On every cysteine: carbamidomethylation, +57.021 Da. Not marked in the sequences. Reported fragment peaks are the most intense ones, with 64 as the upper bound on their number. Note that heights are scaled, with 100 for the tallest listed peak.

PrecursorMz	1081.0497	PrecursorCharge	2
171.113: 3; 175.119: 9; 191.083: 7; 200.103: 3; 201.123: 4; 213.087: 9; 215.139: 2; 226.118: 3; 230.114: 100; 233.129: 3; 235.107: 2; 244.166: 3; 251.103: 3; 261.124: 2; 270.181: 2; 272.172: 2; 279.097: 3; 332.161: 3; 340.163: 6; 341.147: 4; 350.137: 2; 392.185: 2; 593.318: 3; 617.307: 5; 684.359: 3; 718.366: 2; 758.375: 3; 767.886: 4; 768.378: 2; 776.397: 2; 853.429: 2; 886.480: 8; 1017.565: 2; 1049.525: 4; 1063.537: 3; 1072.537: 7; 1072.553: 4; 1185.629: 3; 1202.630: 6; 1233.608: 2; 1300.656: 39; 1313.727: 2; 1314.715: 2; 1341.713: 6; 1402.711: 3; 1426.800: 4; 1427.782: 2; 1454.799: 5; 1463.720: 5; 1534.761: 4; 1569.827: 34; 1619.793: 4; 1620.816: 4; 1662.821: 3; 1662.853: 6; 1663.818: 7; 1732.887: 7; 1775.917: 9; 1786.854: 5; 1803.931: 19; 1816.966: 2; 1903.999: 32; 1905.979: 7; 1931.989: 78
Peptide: LGVPYAERPGTTVIDYAQPN
How sure: 90%
Molecular formula: C97H149N25O31
Calculated monoisotopic mass: 2160.0851 Da
Precursor mass error: -0.1 ppm
Explained intensity: 68%
Measured neutral mass: 2160.085 Da
Termini: one end was not made by the enzyme
Order not shown by the fragments: L1-G2, P4-R8, P9-V13, P19-N20
Fragment ions:
230.114  y2 +PN
171.113  b2 +LG
270.181  b3 +V
886.480  b8
1341.713  b13
1454.799  b14 +I
1569.827  b15 +D
1732.887  b16 +Y
1803.931  b17 +A
1931.989  b18 +Q
213.087  y2-NH3
340.163  y3-H2O
341.147  y3-NH3
1313.727  a13
1426.800  a14
1903.999  a18
1072.537  precursor-NH3(2+)
200.103  internal AQ
201.123  internal TV
226.118  internal QP
233.129  internal PY-CO
235.107  internal YA
251.103  internal DY-CO
261.124  internal PY
279.097  internal DY
332.161  internal PYA
350.137  internal DYA
617.307  internal PYAER

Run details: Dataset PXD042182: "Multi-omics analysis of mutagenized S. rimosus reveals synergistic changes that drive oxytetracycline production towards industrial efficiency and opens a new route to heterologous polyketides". Sampled organism(s): Streptomyces rimosus subsp. rimosus. Experimental condition: material: cells. Proteolysis was carried out with trypsin. Instrument of acquisition: Q Exactive HF. Charge deconvolution was applied to those fragments whose charge was readable.